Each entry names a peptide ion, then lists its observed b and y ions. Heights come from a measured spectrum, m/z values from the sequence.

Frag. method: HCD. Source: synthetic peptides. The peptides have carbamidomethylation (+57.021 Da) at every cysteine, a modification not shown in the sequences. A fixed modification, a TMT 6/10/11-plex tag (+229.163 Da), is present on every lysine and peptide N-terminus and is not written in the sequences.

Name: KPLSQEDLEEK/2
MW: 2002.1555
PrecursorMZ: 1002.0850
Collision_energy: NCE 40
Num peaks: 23
376.276 38 y1
505.318 29 y2
571.353 2 b6^2
587.428 100 b1
628.866 11 b7^2
634.361 15 y3
684.481 4 b2
747.445 35 y4
749.930 2 b9^2
797.565 8 b3
862.472 12 y5
884.597 4 b4
991.515 7 y6
1012.656 6 b5
1119.573 4 y7
1141.698 6 b6
1206.605 13 y8
1256.725 22 b7
1319.689 4 y9
1369.809 3 b8
1416.742 36 y10
1498.852 3 b9
1627.894 3 b10

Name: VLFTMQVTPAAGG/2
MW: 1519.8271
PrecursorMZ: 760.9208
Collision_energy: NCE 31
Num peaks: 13
133.061 4 y2
204.098 14 y3
275.135 7 y4
329.239 8 b1
372.188 100 y5
442.323 15 b2
473.235 17 y6
589.391 20 b3
690.439 44 b4
821.479 38 b5
949.538 74 b6
1048.606 56 b7
1149.654 80 b8

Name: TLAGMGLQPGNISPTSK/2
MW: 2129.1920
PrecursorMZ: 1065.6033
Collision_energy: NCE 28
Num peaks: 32
331.218 8 b1
376.276 11 y1
444.302 15 b2
463.308 9 y2
515.339 22 b3
565.324 2 y9^2
572.361 9 b4
629.354 1 y10^2
661.408 42 y4
703.401 21 b5
748.440 36 y5
760.422 12 b6
808.437 1 y14^2
861.524 7 y6
873.507 34 b7
900.498 3 y16^2
975.567 4 y7
1001.565 100 b8
1032.589 5 y8
1129.641 100 y9
1155.639 2 b10
1257.700 13 y10
1269.682 6 b11
1370.784 3 y11
1382.766 13 b12
1427.806 10 y12
1469.798 11 b13
1558.846 2 y13
1615.868 6 y14
1686.905 3 y15
1754.931 1 b16
1799.989 1 y16